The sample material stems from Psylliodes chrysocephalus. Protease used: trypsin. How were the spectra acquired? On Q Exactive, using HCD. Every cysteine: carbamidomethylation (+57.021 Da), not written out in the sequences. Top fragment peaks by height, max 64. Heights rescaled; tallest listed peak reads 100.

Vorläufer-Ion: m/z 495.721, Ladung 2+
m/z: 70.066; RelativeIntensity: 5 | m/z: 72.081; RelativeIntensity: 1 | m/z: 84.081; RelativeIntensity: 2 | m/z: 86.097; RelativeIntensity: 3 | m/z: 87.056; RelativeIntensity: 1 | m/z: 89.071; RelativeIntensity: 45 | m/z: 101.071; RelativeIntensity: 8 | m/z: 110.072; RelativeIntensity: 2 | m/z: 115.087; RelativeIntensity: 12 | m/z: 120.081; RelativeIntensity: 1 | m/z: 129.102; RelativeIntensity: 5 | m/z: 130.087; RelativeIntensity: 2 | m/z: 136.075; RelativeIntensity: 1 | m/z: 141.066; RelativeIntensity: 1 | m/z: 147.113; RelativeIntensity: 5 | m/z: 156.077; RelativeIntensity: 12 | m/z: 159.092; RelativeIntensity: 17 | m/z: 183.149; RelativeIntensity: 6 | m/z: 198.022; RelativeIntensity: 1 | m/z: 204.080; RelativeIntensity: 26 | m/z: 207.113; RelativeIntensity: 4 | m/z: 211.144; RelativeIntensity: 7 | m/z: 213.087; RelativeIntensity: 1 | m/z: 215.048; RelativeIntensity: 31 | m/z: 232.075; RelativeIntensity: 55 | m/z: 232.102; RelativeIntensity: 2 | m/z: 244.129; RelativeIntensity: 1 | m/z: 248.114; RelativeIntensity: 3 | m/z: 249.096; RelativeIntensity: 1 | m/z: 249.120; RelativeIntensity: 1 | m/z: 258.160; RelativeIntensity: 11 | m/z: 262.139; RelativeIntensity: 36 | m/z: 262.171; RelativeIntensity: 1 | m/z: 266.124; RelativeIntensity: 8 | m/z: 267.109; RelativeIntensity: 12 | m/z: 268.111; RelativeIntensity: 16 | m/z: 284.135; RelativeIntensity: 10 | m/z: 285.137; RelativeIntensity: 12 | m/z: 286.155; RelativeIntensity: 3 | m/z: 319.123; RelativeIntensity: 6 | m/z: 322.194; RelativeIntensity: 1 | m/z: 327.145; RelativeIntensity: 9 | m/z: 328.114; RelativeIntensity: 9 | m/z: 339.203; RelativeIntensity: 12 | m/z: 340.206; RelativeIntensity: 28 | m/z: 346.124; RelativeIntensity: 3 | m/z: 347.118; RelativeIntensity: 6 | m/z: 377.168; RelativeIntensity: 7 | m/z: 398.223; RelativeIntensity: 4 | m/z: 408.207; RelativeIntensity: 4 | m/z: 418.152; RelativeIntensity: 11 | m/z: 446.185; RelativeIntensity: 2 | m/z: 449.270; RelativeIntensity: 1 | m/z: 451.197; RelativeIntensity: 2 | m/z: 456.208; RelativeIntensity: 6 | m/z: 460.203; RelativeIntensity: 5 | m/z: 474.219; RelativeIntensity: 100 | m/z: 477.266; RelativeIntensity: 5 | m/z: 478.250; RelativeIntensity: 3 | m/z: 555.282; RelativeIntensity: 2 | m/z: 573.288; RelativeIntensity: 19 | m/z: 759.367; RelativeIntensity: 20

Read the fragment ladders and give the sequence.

The 2+ precursor at m/z 495.721 corresponds to a neutral mass of 989.427 Da.

y series, reading in from the C-terminus, initial value water plus a proton (19.018):
y1 147.113: +128.095 = K
y2 262.139: +115.026 = D
y3 377.168: +115.029 = D
y4 474.219: +97.051 = P
y5 573.288: +99.069 = V
y6 759.367: +186.079 = W
The whole peptide (MH+) lies 231.07 above the last y ion, matching possibly A + C(+57.02) (order not shown)

The b ladder begins at 1.007 (a proton) and is read from the N-terminus:
b2 232.075: +231.068 = possibly A + C(+57.02) (order not shown)
b3 418.152: +186.077 = W

Reading, N- to C-terminus: [231.068 Da]WVPDDK (unresolved stretches are given as masses).

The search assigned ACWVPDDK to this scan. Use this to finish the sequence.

231.068 = AC(cam) (calculated 231.068)
Calculated mass 989.428 Da; observed 989.427 Da.

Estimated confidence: high, 99%
Marked peaks:
  147.11 y1
  262.14 y2
  377.17 y3
  474.22 y4
  573.29 y5
  759.37 y6
  460.20 y7++
  232.08 b2
  418.15 b3
  129.10 y1-H2O
  130.09 y1-NH3
  244.13 y2-H2O
  456.21 y4-H2O
  555.28 y5-H2O
  451.20 y7-H2O++
  204.08 a2
  213.09 int(PD)
  258.16 int(WV-CO)
  286.16 int(WV)
  319.12 int(CW-CO)
  328.11 int(PDD)
  347.12 int(CW)
  446.19 int(CWV)
  70.07 imm(P)
  72.08 imm(V)
  84.08 imm(K-NH3)
  159.09 imm(W)